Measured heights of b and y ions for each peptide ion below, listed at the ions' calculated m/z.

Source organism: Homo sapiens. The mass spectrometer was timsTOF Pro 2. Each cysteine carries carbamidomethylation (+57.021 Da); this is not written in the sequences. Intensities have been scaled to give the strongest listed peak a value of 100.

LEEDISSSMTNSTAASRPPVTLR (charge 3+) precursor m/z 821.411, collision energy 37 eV
1395.5944[3%] "b13"
1175.0712[25%] "y22++"
1110.5499[18%] "y21++"
1093.4718[3%] "b10"
1046.0286[47%] "y20++"
992.4241[20%] "b9"
988.5151[19%] "y19++"
931.9731[100%] "y18++"
888.4571[52%] "y17++"
861.3836[22%] "b8"
844.9410[61%] "y16++"
801.4250[15%] "y15++"
774.3516[13%] "b7"
735.9048[42%] "y14++"
687.3196[32%] "b6"
685.3810[38%] "y13++"
682.4246[26%] "y6"
628.3595[26%] "y12++"
600.2875[27%] "b5"
584.8435[33%] "y11++"
534.3196[23%] "y10++"
498.8011[26%] "y9++"
487.2035[41%] "b4"
463.2825[33%] "y8++"
372.1765[22%] "b3"
243.1339[34%] "b2"

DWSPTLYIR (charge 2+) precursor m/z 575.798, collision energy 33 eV
849.4829[46%] "y7"
762.4509[100%] "y6"
665.3981[30%] "y5"
564.3504[19%] "y4"
451.2664[26%] "y3"
389.1456[27%] "b3"
302.1135[19%] "b2"

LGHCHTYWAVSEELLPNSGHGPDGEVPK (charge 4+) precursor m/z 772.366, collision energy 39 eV
1403.6914[41%] "y14"
1290.6073[19%] "y13"
1225.5571[16%] "b10"
1126.4888[31%] "b9"
1055.4515[39%] "b8"
1016.5027[46%] "y20++"
980.9842[49%] "y19++"
931.4500[50%] "y18++"
869.3723[40%] "b7"
842.3828[36%] "b14++"
823.4127[29%] "y16++"
798.3992[23%] "y8"
785.8408[39%] "b13++"
758.8914[100%] "y15++"
741.3777[22%] "y7"
721.3195[41%] "b12++"
702.3493[41%] "y14++"
645.8073[58%] "y13++"
613.2822[68%] "b10++"
605.2613[32%] "b5"
597.2809[19%] "y12++"
563.7480[49%] "b9++"
540.2595[10%] "y11++"
528.2294[31%] "b8++"
244.1656[45%] "y2"

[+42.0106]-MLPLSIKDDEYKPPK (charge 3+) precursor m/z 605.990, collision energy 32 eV
1232.6521[12%] "y10"
1119.5681[9%] "y9"
1055.5442[11%] "b9"
991.4731[7%] "y8"
876.4462[11%] "y7"
821.9562[28%] "y14++"
765.4141[100%] "y13++"
761.4192[9%] "y6"
716.8878[19%] "y12++"
660.3457[22%] "y11++"
632.3766[7%] "y5"
616.8297[16%] "y10++"
560.2877[18%] "y9++"
496.2402[11%] "y8++"
469.3133[16%] "y4"
341.2183[21%] "y3"
287.1424[16%] "b2"

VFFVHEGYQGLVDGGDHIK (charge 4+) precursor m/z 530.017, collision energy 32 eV
1164.5472[8%] "b10"
1010.5266[21%] "y10"
979.4672[17%] "b8"
935.9578[11%] "y17++"
840.4210[20%] "y8"
816.4039[9%] "b7"
812.8893[22%] "y15++"
744.3599[17%] "y14++"
741.3526[100%] "y7"
630.3398[15%] "b5"
626.3256[13%] "y6"
569.3042[14%] "y5"
397.2558[15%] "y3"

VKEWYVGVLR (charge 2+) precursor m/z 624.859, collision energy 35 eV
1021.5466[100%] "y8"
961.5142[36%] "b8"
892.5040[62%] "y7"
805.4243[42%] "b6"
706.4246[42%] "y6"
543.3613[42%] "y5"
444.2929[40%] "y4"
357.2133[42%] "b3"

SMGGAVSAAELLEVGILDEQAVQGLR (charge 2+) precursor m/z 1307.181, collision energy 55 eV
1485.7617[40%] "b16"
1298.7063[39%] "y12"
1216.5878[43%] "b13"
1128.6007[28%] "y10"
1087.5452[52%] "b12"
1015.5167[54%] "y9"
974.4612[8%] "b11"
900.4897[55%] "y8"
590.2603[100%] "b7"

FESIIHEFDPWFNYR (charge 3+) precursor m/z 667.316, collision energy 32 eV
1410.6226[12%] "y10"
1401.6473[20%] "b11"
1273.5636[34%] "y9"
1215.5681[36%] "b10"
1144.5210[19%] "y8"
1118.5153[29%] "b9"
1003.4883[21%] "b8"
997.4526[26%] "y7"
926.9363[30%] "y14++"
913.4147[23%] "b14++"
882.4257[41%] "y6"
862.4150[83%] "y13++"
856.4199[37%] "b7"
818.8990[46%] "y12++"
785.3729[100%] "y5"
762.3569[41%] "y11++"
727.3774[30%] "b6"
705.8149[51%] "y10++"
608.2877[48%] "b10++"
599.2936[81%] "y4"
590.3184[29%] "b5"
559.7613[59%] "b9++"
499.2299[38%] "y7++"
452.2252[31%] "y3"
441.7165[64%] "y6++"
428.7136[24%] "b7++"
364.1503[31%] "b3"
338.1823[22%] "y2"
300.1505[25%] "y4++"
277.1183[30%] "b2"

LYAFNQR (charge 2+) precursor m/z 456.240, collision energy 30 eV
798.3893[35%] "y6"
635.3260[100%] "y5"
564.2889[33%] "y4"
417.2205[19%] "y3"
303.1775[2%] "y2"
277.1547[14%] "b2"

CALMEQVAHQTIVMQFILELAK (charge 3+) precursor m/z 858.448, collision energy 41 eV
1269.5714[34%] "b11"
1191.6805[34%] "y10"
1171.6342[88%] "y20++"
1115.0922[46%] "y19++"
1092.6122[32%] "y9"
1049.5719[71%] "y18++"
1040.4652[41%] "b9"
985.0506[54%] "y17++"
961.5717[48%] "y8"
833.5131[52%] "y7"
832.3692[42%] "b7"
741.3656[56%] "b13++"
733.3008[39%] "b6"
703.4098[17%] "y12++"
691.8314[74%] "b12++"
686.4447[80%] "y6"
635.2894[93%] "b11++"
605.2422[47%] "b5"
573.3607[52%] "y5"
546.8098[100%] "y9++"
476.1996[98%] "b4"
460.2766[67%] "y4"
345.1591[77%] "b3"
232.0750[52%] "b2"